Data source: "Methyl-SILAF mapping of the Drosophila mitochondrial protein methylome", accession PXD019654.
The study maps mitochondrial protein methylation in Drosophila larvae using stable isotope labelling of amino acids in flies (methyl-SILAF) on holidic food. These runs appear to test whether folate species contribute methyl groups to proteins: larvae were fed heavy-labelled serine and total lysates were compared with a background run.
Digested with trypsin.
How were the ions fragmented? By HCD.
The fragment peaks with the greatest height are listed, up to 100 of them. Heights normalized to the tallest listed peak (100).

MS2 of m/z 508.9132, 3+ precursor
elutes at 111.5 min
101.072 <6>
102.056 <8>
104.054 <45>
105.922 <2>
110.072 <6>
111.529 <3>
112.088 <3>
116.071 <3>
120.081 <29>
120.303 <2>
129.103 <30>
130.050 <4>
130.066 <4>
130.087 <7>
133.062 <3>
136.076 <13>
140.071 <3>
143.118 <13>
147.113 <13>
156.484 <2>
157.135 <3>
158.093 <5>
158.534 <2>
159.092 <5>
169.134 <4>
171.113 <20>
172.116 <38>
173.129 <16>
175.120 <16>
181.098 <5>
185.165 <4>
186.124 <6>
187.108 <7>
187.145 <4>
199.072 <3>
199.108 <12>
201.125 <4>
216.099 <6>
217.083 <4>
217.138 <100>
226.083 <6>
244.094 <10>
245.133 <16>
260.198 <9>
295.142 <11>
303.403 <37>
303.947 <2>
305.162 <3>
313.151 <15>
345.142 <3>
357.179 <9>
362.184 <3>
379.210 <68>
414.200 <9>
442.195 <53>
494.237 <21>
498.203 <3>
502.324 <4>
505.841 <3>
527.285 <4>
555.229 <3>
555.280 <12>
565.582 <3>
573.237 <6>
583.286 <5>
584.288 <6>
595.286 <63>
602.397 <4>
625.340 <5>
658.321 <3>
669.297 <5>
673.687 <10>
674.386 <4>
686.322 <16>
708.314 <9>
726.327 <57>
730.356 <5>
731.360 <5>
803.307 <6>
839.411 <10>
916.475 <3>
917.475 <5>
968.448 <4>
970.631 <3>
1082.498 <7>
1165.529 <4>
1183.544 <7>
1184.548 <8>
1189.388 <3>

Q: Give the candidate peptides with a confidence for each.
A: MIPTNELMTDGFR
Conf.: secure, 99%
Also possible: none

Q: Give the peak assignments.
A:
| m/z | ion |
|---|---|
| 102.056 | immonium E |
| 104.054 | immonium M |
| 112.088 | immonium R-NH3 |
| 120.081 | immonium F |
| 158.093 | y1-NH3 |
| 171.113 | internal PT-CO |
| 175.120 | y1 |
| 181.098 | internal PT-H2O |
| 199.072 | internal TD-H2O |
| 199.108 | internal PT |
| 216.099 | internal TN |
| 217.083 | internal TD |
| 217.138 | a2 |
| 226.083 | internal NE-H2O |
| 244.094 | internal NE |
| 245.133 | b2 |
| 295.142 | internal PTN-H2O |
| 305.162 | y2-NH3 |
| 313.151 | internal PTN |
| 345.142 | internal TNE |
| 357.179 | internal NEL |
| 362.184 | y3-NH3 |
| 379.210 | y3 |
| 442.195 | internal PTNE |
| 494.237 | y4 |
| 555.280 | internal PTNEL |
| 595.286 | y5 |
| 658.321 | a6 |
| 669.297 | b6-NH3 |
| 686.322 | b6 |
| 708.314 | y6-H2O |
| 726.327 | y6 |
| 839.411 | y7 |
| 968.448 | y8 |
| 1082.498 | y9 |
| 1165.529 | y10-H2O |
| 1183.544 | y10 |
| 1184.548 | y10 M+1 |

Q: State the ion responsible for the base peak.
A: The ion observed at m/z 217.138 is a2. It represents the first 2 residues (MI), charge 1+, minus CO.

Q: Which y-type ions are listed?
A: y1, y3, y4, y5, y6, y7, y8, y9 and y10.

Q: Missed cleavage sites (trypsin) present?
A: Missed sites: 0.

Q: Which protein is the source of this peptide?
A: Cytochrome c oxidase subunit 2 (mt:CoII, P00408), residues 122 to 134; number of other genes with the same peptide: 2.